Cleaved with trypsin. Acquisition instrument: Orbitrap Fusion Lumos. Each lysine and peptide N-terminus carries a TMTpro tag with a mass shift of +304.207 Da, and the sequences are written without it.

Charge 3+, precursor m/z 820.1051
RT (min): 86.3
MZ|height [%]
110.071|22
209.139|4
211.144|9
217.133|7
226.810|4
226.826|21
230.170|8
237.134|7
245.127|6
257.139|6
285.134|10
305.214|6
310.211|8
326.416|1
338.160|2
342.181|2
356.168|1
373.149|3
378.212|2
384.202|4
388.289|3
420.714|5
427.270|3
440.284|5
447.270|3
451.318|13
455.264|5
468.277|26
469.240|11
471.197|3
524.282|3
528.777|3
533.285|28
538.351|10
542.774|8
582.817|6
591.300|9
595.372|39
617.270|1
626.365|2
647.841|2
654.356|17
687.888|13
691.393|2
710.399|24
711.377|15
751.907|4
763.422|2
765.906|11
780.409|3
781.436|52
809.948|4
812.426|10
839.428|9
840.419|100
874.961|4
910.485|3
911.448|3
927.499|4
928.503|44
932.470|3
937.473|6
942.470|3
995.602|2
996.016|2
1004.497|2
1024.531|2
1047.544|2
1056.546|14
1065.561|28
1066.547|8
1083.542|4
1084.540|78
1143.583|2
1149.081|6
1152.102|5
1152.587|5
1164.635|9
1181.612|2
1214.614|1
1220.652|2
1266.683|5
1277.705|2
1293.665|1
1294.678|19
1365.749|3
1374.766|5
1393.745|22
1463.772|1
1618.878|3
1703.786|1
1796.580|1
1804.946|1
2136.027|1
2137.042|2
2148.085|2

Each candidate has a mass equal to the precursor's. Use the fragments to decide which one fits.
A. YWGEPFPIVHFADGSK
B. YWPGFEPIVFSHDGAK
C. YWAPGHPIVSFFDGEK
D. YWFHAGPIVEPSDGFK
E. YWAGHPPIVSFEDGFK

Choose A, YWGEPFPIVHFADGSK. Tally of matched b and y ions: 29 for A, 17 for B, 7 for C, 7 for D and 7 for E.

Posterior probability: 0.99
Fragment ions: 110.071 is imm. H, 209.139 is int. VH-CO, 211.144 is int. PI, 217.133 is int. PF-CO, 237.134 is int. VH, 245.127 is int. PF, 257.139 is int. HF-CO, 285.134 is int. HF, 305.214 is tag ion, 310.211 is int. PIV, 342.181 is int. PFP, 356.168 is int. HFA, 373.149 is int. WGE, 384.202 is int. VHF, 440.284 is a1, 447.270 is int. PIVH, 451.318 is y1, 455.264 is int. PFPI, 468.277 is b1, 471.197 is int. HFAD, 524.282 is y7-H2O++, 533.285 is y7++, 538.351 is y2, 582.817 is y8++, 595.372 is y3, 626.365 is a2, 654.356 is b2, 687.888 is y10++, 691.393 is int. PFPIVH, 710.399 is y4, 711.377 is b3, 763.422 is y5-H2O, 765.906 is b10++, 781.436 is y5, 809.948 is y12++, 812.426 is a4, 840.419 is b4, 874.961 is b12++, 910.485 is y6-H2O, 928.503 is y6, 932.470 is b13++, 937.473 is b5, 996.016 is y15++, 1004.497 is b15++, 1047.544 is y7-H2O, 1056.546 is a6, 1065.561 is y7, 1084.540 is b6, 1164.635 is y8, 1266.683 is a8, 1277.705 is y9, 1294.678 is b8, 1365.749 is a9, 1374.766 is y10, 1393.745 is b9, 1618.878 is y12, 1804.946 is y14